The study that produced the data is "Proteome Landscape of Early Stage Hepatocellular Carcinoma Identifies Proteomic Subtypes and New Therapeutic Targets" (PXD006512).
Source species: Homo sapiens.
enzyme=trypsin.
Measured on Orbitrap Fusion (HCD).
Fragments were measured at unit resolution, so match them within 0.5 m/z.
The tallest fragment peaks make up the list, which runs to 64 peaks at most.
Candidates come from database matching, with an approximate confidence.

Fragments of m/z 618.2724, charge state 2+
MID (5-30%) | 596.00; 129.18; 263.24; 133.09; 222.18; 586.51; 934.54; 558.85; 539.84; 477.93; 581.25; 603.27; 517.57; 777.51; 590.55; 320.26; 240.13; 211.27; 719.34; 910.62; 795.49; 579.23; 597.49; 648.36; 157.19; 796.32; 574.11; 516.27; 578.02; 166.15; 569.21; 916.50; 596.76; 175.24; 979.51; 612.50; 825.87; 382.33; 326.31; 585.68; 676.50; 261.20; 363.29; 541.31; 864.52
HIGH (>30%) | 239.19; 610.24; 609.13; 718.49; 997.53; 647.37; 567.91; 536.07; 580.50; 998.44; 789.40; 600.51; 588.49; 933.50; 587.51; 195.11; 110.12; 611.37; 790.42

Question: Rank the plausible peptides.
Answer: THSDSKPYGPM[Oxidation] [0.99]

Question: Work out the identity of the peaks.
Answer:
- immonium H, 110.12
- y1, 166.15
- a2, 211.27
- b2, 239.19
- y2, 263.24
- y3, 320.26
- b3, 326.31
- b10++, 536.07
- y10++, 567.91
- y5, 580.50
- prec-H2O++, 609.13
- prec-NH3++, 610.24
- y7-H2O, 777.51
- y7, 795.49
- y8, 910.62
- b8, 916.50
- y9-H2O, 979.51
- y9, 997.53
- y9 M+1, 998.44